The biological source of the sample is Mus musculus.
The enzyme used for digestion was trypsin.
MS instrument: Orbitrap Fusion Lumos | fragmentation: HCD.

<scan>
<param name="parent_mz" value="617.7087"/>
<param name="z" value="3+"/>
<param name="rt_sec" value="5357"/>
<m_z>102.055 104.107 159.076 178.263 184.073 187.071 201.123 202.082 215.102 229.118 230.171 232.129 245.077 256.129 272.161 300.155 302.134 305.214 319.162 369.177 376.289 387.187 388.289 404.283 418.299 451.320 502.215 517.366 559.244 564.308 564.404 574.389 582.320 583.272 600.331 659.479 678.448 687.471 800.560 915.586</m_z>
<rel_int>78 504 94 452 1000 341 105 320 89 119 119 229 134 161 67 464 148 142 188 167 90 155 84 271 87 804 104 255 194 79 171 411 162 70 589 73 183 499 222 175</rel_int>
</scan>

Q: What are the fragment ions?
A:
451.320	y1+
564.404	y2+
678.448	y3+
404.283	b1+
517.366	b2+
574.389	b3+
687.471	b4+
800.560	b5+
915.586	b6+
376.289	a1+
659.479	a4+
102.055	immonium E
305.214	cleaved tag

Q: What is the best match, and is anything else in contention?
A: (tmtpro)-VLGLLDEENIK(tmtpro) (firm, 99%)

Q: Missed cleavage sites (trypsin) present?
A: Missed sites: 0.